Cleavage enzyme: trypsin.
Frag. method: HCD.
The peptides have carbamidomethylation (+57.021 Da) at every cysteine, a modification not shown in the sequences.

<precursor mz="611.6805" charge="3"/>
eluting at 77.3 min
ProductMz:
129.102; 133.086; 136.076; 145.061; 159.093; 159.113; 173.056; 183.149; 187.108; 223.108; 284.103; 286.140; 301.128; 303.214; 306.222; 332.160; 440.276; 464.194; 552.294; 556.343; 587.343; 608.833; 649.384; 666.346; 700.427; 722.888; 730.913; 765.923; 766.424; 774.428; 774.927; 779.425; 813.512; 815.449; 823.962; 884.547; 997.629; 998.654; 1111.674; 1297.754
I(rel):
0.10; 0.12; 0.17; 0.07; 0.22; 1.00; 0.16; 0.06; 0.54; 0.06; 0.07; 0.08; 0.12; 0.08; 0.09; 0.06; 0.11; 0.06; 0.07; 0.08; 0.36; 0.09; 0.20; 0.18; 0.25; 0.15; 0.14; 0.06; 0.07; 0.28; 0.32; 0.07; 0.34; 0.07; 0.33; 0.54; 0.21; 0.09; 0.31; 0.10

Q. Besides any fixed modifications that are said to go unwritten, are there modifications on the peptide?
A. Modifications to report: none.

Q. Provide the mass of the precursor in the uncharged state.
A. Multiplying (m/z − 1.00728) by 3 gives a neutral mass of 1832.020 Da.

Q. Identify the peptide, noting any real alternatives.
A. SVVSYWNLALIFHRK - near certain

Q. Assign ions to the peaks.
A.
  303.214 y2
  440.276 y3
  587.343 y4
  700.427 y5
  813.512 y6
  884.547 y7
  997.629 y8
  1111.674 y9
  556.343 y9++
  1297.754 y10
  649.384 y10++
  730.913 y11++
  774.428 y12++
  823.962 y13++
  187.108 b2
  129.102 y1-H2O
  815.449 y13-NH3++
  159.113 a2
  301.128 int. WN
  464.194 int. YWN
  136.076 Imm-Y
  159.093 Imm-W
  774.927 y12++ isotope

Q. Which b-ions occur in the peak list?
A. b2.